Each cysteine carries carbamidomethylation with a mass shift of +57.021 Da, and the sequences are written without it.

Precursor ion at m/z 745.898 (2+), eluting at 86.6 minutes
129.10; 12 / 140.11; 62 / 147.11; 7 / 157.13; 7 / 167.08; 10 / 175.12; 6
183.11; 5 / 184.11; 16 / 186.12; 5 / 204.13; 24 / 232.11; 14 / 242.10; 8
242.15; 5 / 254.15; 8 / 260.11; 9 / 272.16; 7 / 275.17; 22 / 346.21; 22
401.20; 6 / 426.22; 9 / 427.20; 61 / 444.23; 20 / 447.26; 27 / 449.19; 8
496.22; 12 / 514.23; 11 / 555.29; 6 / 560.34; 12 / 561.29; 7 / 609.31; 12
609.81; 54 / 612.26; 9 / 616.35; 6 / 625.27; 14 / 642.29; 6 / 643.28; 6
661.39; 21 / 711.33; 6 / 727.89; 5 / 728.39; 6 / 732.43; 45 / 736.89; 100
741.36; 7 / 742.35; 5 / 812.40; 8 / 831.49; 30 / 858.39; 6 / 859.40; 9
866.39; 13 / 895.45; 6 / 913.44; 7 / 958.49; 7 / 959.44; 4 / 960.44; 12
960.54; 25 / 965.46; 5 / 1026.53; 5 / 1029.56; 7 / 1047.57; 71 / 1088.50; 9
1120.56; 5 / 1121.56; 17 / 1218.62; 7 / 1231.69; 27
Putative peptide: QMK[+56.0262]SEVATLTAAGK
Match probability: 0.90
Competing matches: none found
Modifications: propionylation on K3 | Matched intensity: 65% | Bonds covered: 12 of 13 | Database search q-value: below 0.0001 | From protein: ATP synthase F(1) complex subunit gamma, mitochondrial (ATP5F1C, P36542) | Residues: 113-126 | Organism: Homo sapiens | Residues the ladder does not order: Q1-M2
Labelled peaks:
  147.11 y(1) +K
  204.13 y(2) +G
  275.17 y(3) +A
  346.21 y(4) +A
  447.26 y(5) +T
  560.34 y(6) +L
  661.39 y(7) +T
  732.43 y(8) +A
  831.49 y(9) +V
  960.54 y(10) +E
  1047.57 y(11) +S
  1231.69 y(12) +K[+56.0262]
  616.35 y(12)(2+)
  260.11 b(2) +QM
  444.23 b(3) +K[+56.0262]
  129.10 y(1)-H2O
  186.12 y(2)-H2O
  1029.56 y(11)-H2O
  242.10 b(2)-H2O
  426.22 b(3)-H2O
  427.20 b(3)-NH3
  514.23 b(4)-NH3
  642.29 b(5)-H2O
  643.28 b(5)-NH3
  741.36 b(6)-H2O
  742.35 b(6)-NH3
  812.40 b(7)-H2O
  913.44 b(8)-H2O
  1026.53 b(9)-H2O
  232.11 a(2)
  736.89 prec-H2O(2+)
  254.15 internal-K[+56.0262]S-H2O
  272.16 internal-K[+56.0262]S
  401.20 internal-K[+56.0262]SE

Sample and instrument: The study covers Escherichia coli and Homo sapiens. Sample conditions: strain: A549; material: cells; treatment: 4% formaldehyde fixation; dose: 1 mM labeling reagent; time: 30 min labeling; medium: Ham's F-12K with 10% FBS. Protease used: trypsin. Instrument: Orbitrap Eclipse (fragmentation by HCD).